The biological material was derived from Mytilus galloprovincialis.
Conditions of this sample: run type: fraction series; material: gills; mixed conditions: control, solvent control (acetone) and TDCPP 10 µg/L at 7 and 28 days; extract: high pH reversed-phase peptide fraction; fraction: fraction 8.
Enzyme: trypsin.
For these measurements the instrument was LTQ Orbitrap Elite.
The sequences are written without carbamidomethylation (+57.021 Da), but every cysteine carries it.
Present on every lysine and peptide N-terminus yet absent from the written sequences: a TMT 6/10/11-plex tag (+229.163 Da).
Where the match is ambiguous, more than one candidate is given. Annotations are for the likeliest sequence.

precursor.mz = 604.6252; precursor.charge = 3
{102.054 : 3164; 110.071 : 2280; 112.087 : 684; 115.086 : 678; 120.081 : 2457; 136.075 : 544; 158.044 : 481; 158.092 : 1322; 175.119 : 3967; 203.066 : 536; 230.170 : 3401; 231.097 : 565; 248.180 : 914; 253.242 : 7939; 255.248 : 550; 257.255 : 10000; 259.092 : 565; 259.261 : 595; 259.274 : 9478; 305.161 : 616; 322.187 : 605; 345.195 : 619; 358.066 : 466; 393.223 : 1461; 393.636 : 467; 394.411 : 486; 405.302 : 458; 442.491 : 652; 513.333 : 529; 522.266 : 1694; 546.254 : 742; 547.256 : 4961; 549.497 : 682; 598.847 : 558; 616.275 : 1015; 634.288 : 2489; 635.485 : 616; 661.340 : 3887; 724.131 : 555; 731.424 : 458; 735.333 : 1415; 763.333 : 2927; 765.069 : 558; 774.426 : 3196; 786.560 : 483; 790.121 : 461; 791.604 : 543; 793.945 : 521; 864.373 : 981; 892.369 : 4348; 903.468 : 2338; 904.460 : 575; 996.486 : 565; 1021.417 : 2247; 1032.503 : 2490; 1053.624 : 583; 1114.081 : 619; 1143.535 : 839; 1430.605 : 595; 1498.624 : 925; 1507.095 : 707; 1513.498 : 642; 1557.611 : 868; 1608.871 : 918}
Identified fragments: 175.119 [y1], 322.187 [y2], 393.223 [y3], 522.266 [y4], 345.195 [b1], 547.256 [b3], 634.288 [b4], 763.333 [b5], 892.369 [b6], 1021.417 [b7], 158.092 [y1-NH3], 305.161 [y2-NH3], 661.340 [y5-NH3], 774.426 [y6-NH3], 903.468 [y7-NH3], 1032.503 [y8-NH3], 616.275 [b4-H2O], 735.333 [a5], 864.373 [a6], 203.066 [int(SD)], 231.097 [int(EE-CO)], 259.092 [int(EE)], 102.054 [E immonium], 112.087 [R-NH3 immonium], 120.081 [F immonium], 230.170 [cleaved tag]
Shortlist:
  DSDSEEEIREAFR [high]
Precursor mass error: +0.1 ppm
Bonds covered: 10 of 12
Measured neutral mass: 1810.854 Da
Residues the ladder does not order: S2-D3, I8-R9